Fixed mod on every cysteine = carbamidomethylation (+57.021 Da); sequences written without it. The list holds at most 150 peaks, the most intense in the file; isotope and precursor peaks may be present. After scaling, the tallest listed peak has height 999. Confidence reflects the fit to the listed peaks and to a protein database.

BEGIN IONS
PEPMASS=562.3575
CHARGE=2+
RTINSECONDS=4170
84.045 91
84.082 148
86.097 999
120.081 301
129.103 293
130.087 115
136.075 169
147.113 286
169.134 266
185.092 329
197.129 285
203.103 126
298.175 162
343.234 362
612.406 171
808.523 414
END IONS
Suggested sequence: TTLPVIGVPVK, confident
Chemical formula: C53H94N12O14
Bonds covered: 5 of 10
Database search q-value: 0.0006
Neutral mass: 1122.700 Da
Stretches of unproven order: P4-V5, I6-V8, P9-V10
Ion assignments:
- y(1), 147.113
- y(3), 343.234
- y(6), 612.406
- y(8), 808.523
- b(2), 203.103
- y(1)-H2O, 129.103
- y(1)-NH3, 130.087
- b(2)-H2O, 185.092
- b(3)-H2O, 298.175
- internal PV-CO, 169.134
- internal PV, 197.129
- K-NH3 immonium, 84.082
- L/I immonium, 86.097

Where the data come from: Sampled organism(s): Streptococcus mutans serotype C. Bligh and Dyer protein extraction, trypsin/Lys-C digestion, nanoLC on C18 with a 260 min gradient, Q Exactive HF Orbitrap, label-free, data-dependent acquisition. Sample conditions: material: cytoplasmic membrane; medium: Terleckyj defined medium; genotype: sfp deletion. Enzyme: trypsin. Note that the instrument was Q Exactive HF.